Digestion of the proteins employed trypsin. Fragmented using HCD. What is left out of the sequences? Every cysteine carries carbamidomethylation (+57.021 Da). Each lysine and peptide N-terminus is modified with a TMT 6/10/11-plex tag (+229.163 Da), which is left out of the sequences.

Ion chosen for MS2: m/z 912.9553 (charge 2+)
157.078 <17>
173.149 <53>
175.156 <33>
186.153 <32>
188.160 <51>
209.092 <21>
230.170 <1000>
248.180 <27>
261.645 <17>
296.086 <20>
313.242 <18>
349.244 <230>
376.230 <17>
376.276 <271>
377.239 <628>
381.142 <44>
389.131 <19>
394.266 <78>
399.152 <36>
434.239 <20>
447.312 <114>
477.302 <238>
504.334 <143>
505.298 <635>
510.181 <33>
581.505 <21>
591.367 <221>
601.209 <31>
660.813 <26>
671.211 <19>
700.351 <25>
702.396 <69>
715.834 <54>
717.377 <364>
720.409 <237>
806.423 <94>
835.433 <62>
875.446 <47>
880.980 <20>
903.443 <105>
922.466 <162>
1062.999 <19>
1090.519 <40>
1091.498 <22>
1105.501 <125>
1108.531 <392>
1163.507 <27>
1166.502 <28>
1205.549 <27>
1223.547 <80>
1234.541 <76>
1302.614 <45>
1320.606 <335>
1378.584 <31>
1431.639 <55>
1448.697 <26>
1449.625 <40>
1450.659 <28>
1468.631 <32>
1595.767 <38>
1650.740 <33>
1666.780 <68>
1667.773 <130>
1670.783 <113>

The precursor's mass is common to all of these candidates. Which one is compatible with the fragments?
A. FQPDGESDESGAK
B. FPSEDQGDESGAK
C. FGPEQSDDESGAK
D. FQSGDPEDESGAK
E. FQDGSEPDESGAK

Option A. Matches (b and y ions) = 19 for A, 12 for B, 13 for C, 15 for D and 15 for E.

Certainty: 99%
Identified fragments: cleaved tag = 230.170 | b2 = 505.298 | b1 = 377.239 | y9 = 1108.531 | b4 = 717.377 | y11 = 1320.606 | y1 = 376.276 | a2 = 477.302 | y5 = 720.409 | a1 = 349.244 | y4 = 591.367 | y7 = 922.466 | y3 = 504.334 | b8 = 1105.501 | y2 = 447.312 | b6 = 903.443 | y10 = 1223.547 | b9 = 1234.541 | y5-H2O = 702.396 | y6 = 835.433 | b12-H2O = 1431.639 | y12-H2O(2+) = 715.834 | a6 = 875.446 | y11-H2O = 1302.614 | b12 = 1449.625 | y9-H2O = 1090.519 | internal PDGE = 399.152 | internal PDGESD = 601.209 | b11 = 1378.584 | y10-H2O = 1205.549 | y11(2+) = 660.813 | b4-NH3 = 700.351 | y9-NH3 = 1091.498 | internal DGES = 389.131